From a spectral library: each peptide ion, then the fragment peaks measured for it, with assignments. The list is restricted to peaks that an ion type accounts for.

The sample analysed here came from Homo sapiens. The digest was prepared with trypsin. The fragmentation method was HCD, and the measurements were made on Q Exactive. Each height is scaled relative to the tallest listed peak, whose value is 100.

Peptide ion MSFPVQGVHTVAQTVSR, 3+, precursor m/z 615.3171
m/z 120.080: 100 immonium F
m/z 739.905: 48 y14++
m/z 110.071: 21 immonium H
m/z 542.962: 16 y15+++ 13C
m/z 348.135: 14 b3-H2O
m/z 856.957: 13 y16++
m/z 542.629: 13 y15+++
m/z 219.080: 12 b2
m/z 813.940: 12 y15++ 13C
m/z 998.536: 12 y9
m/z 175.118: 12 y1
m/z 813.437: 11 y15++
m/z 661.363: 10 y6
m/z 191.084: 9 a2
m/z 201.069: 6 b2-H2O
m/z 760.431: 5 y7
m/z 1154.629: 5 y11
m/z 493.605: 5 y14+++
Match probability: 99%

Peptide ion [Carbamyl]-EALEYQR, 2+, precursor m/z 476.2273
m/z 779.402: 100 y6
m/z 175.118: 76 y1
m/z 381.199: 67 y6-H2O++
m/z 390.204: 50 y6++
m/z 158.092: 26 y1-NH3
m/z 595.280: 23 y4
m/z 173.055: 23 b1
m/z 244.092: 17 b2
m/z 112.087: 17 immonium R-NH3
m/z 708.365: 10 y5
m/z 145.061: 9 a1
m/z 761.394: 8 y6-H2O
Match probability: 90%

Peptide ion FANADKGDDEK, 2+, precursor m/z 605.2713
m/z 120.080: 100 immonium F
m/z 129.102: 50 y1-H2O
m/z 191.117: 24 a2
m/z 147.112: 20 y1
m/z 258.144: 20 y2-H2O
m/z 130.086: 19 y1-NH3
m/z 276.154: 17 y2
m/z 219.111: 13 b2
m/z 934.387: 12 b9
m/z 159.076: 11 int AD-CO
m/z 563.228: 11 y5
m/z 186.086: 10 int AN
m/z 691.320: 9 y6
m/z 991.428: 9 y9
m/z 496.220: 8 y9++
m/z 806.344: 7 y7
m/z 158.091: 6 int AN-CO
m/z 333.151: 6 b3
m/z 245.075: 6 int DE
m/z 531.733: 6 y10++
m/z 596.760: 6 precursor-NH3++
m/z 391.181: 5 y3
m/z 877.387: 5 y8
m/z 416.173: 4 int DKGD
m/z 974.395: 4 y9-NH3
m/z 217.080: 4 int DE-CO
m/z 1062.449: 4 y10
m/z 545.216: 4 y5-H2O
m/z 1063.430: 3 b10
m/z 244.126: 3 int DK
m/z 819.349: 2 b8
m/z 487.213: 2 y9-H2O++
m/z 187.070: 2 int AD
Match probability: 99%